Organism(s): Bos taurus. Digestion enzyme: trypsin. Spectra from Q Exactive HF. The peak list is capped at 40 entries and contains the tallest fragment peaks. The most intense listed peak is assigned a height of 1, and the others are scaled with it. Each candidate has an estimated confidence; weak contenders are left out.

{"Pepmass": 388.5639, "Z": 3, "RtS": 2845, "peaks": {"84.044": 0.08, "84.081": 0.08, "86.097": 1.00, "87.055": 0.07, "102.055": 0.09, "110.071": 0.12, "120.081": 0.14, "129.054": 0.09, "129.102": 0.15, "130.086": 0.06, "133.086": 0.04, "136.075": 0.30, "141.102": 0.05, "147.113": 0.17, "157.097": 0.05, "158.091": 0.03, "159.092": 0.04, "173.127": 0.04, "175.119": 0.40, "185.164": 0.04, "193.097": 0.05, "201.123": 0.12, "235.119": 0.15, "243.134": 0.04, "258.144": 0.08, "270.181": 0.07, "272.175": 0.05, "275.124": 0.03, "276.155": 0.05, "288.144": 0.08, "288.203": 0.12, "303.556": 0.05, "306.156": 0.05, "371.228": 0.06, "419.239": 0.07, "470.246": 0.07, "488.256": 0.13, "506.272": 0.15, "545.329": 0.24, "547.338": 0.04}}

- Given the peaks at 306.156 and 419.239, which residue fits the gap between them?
  Gap: 113.083 | Match: leucine or isoleucine (L/I) | Residue mass: 113.084

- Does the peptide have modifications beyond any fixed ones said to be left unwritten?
  No.

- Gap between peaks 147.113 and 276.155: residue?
  Taking the difference yields 129.042, in agreement with glutamate (E), residue mass 129.043.

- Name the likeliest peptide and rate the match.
  #1 HPALSIGVLEK, probability 0.99

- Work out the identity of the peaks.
  E-H2O immonium 84.044
K-NH3 immonium 84.081
L/I immonium 86.097
E immonium 102.055
H immonium 110.071
y1-H2O 129.102
y1-NH3 130.086
y1 147.113
internal GV 157.097
internal LS-CO 173.127
internal LS 201.123
b2 235.119
internal LE 243.134
y2-H2O 258.144
internal IGV 270.181
y2 276.155
b3-H2O 288.144
b3 306.156
y3-H2O 371.228
b4 419.239
b5 506.272
y5 545.329

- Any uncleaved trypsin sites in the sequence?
  Missed sites: 0.

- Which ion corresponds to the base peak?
  The ion at m/z 86.097 is L/I immonium, corresponding to the immonium ion of leucine or isoleucine.